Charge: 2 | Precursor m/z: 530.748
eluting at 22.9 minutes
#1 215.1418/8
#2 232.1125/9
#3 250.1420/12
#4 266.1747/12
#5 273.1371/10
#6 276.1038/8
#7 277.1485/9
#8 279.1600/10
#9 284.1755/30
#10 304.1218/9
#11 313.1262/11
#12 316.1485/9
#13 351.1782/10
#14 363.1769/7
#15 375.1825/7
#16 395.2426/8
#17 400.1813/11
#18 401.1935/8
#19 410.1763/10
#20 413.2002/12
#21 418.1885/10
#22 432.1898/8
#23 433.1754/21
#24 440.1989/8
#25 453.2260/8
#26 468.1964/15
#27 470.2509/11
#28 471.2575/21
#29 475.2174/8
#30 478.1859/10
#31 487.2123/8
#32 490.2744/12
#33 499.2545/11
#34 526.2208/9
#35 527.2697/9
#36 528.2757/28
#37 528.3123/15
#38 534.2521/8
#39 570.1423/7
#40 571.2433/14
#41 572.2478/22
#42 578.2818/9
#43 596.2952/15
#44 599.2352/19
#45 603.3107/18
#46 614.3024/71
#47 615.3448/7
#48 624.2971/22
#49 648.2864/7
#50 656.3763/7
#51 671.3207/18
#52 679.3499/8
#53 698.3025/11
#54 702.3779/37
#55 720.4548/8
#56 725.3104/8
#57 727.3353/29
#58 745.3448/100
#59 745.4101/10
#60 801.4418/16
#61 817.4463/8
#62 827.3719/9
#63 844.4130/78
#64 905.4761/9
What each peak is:
284.1755	y2 +HK
470.2509	y3 +W
527.2697	y4 +G
614.3024	y5 +S
745.3448	y6 +M
844.4130	y7 +V
316.1485	b3 +TDV
453.2260	y3-NH3
596.2952	y5-H2O
727.3353	y6-H2O
827.3719	y7-NH3
433.1754	int DVMS
468.1964	int SGWH
Suggested sequence: TDVMSGWHK
Posterior probability: 99%
Other candidates: -
PTMs: none | Calculated monoisotopic mass: 1059.4808 Da | Bond coverage: 6 of 8 | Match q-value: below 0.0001 | Protein: Angiotensinogen (agt, A0A8D0DFR4) | Precursor neutral mass: 1059.481 Da

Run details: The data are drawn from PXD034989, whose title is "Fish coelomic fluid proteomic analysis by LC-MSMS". The digesting enzyme was trypsin. Instrument for these spectra: timsTOF Pro.